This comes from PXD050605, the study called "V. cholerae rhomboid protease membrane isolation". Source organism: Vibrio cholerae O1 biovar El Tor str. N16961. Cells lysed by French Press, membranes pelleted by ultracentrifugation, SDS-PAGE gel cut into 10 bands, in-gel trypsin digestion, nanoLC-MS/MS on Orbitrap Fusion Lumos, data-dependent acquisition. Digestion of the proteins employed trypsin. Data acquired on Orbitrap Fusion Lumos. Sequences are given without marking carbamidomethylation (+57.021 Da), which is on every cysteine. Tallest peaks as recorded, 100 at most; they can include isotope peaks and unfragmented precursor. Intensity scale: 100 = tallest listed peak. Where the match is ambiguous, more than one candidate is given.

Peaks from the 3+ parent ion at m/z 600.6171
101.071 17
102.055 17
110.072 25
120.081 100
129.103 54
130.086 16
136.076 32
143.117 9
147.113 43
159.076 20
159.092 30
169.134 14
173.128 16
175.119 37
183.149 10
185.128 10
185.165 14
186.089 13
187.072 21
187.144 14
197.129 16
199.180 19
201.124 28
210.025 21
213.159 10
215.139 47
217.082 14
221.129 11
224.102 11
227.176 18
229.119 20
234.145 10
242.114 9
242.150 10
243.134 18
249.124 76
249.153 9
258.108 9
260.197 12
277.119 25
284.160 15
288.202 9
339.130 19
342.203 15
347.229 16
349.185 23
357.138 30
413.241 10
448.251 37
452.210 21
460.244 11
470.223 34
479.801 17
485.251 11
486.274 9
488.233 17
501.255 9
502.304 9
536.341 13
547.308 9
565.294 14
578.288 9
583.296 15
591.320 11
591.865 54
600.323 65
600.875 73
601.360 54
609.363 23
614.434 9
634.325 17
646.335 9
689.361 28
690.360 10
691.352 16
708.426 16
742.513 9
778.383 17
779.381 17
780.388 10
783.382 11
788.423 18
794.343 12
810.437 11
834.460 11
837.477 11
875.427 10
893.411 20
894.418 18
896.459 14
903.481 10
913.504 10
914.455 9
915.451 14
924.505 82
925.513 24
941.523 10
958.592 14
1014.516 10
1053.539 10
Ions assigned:
175.119 y1
349.185 y3
448.251 y4
691.352 y6
778.383 y7
893.411 y8
634.325 b5
794.343 b6
136.076 imm Y
159.092 imm W
894.418 y8 isotope
Best hit: KYLNDCIDSGWVSSR
Assignment confidence: fairly confident
Other candidates: none
Molecular formula: C77H118N22O26S | Calculated monoisotopic mass: 1798.8308 Da | Intensity explained: 13% | Bonds covered: 8 of 14 | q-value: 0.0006 | Protein: GDP-perosamine synthase (rfbE, Q06953) | Protein positions: 15-29
Further peaks fit a co-eluting peptide: FESEVYVLSK, charge 2, m/z 600.81; its peaks: y1 147.113, y2 234.145, b2 277.119, y3 347.229, y5 609.363, y6 708.426, y7 837.477, y8 924.505